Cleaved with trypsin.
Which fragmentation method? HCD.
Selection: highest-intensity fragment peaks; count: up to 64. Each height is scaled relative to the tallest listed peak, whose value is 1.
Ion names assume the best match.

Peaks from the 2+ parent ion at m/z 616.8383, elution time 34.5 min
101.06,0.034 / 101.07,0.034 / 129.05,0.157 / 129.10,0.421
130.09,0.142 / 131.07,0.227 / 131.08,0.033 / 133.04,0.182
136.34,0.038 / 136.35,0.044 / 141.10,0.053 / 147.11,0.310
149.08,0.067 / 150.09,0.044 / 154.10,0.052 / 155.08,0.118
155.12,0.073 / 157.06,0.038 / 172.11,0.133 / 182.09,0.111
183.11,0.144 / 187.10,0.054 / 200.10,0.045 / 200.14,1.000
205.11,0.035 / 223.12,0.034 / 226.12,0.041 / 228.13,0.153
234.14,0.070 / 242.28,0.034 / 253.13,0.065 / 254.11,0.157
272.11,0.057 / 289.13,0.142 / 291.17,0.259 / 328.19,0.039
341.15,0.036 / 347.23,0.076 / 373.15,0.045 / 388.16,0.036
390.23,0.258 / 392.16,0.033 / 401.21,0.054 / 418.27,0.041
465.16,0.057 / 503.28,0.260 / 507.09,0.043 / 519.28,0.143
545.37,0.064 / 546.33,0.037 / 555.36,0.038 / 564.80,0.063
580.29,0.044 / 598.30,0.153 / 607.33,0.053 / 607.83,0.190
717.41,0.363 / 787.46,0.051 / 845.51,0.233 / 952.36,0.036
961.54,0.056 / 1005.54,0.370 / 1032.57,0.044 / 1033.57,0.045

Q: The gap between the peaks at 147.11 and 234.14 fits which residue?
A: A gap of 87.03 fits serine (S), residue mass 87.03.

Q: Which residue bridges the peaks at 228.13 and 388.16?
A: With a residue mass of 160.03, cysteine (C) with carbamidomethylation matches the gap of 160.03.

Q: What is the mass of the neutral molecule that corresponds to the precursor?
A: The expression (m/z − 1.00728) × 2 evaluates to 1231.662 Da.

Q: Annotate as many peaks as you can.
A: 147.11: y1, 234.14: y2, 291.17: y3, 390.23: y4, 519.28: y5, 717.41: y7, 845.51: y8, 1005.54: y9, 503.28: y9^2, 228.13: b2, 388.16: b3, 129.10: y1-18, 130.09: y1-17, 598.30: b5-17, 200.14: a2, 607.83: p-18^2, 289.13: internal C[Carbamidomethyl]K, 328.19: internal VVE, 133.04: immonium C(cam)

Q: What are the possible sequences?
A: NIC[Carbamidomethyl]KVVEVGSK [0.99]

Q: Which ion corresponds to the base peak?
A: m/z 200.14 is due to a2, that is, the first 2 residues (NI), charge 1+, minus CO.

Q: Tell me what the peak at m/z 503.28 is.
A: Assignment for m/z 503.28: y9^2, i.e. the last 9 residues (CKVVEVGSK), charge 2+.